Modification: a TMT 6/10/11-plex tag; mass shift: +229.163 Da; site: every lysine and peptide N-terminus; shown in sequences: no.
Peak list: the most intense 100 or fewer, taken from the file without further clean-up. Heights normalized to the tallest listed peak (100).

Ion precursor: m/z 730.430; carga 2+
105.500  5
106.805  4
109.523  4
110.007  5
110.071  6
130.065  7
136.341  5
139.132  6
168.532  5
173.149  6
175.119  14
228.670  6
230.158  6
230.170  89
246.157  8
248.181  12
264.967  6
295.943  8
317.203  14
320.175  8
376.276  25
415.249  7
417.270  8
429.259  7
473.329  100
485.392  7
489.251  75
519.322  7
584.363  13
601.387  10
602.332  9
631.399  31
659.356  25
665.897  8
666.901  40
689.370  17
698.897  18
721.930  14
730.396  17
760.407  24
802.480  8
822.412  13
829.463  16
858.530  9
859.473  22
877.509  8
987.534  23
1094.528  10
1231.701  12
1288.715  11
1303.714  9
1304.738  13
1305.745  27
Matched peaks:
m/z 376.276: y1 +K
m/z 473.329: y2 +P
m/z 601.387: y3 +Q
m/z 858.530: y6 +SAV
m/z 317.203: b1 +S
m/z 489.251: b3 +GD
m/z 602.332: b4 +I
m/z 689.370: b5 +S
m/z 760.407: b6 +A
m/z 859.473: b7 +V
m/z 987.534: b8 +Q
m/z 584.363: y3-17
m/z 230.170: cleaved tag
Possible peptides:
  SGDISAVQPK (confidence 99%)
Modifications: only the fixed ones | Formula: C58[13C]8H112N14[15N]2O20 | Calculated mass: 1458.8448 Da | Observed mass: 1458.845 Da

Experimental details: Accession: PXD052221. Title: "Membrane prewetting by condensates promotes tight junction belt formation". Organism(s): Canis lupus familiaris. Sample details: strain: MDCK-II. Peptides were generated by digestion with trypsin. Data were collected on Orbitrap Fusion Lumos.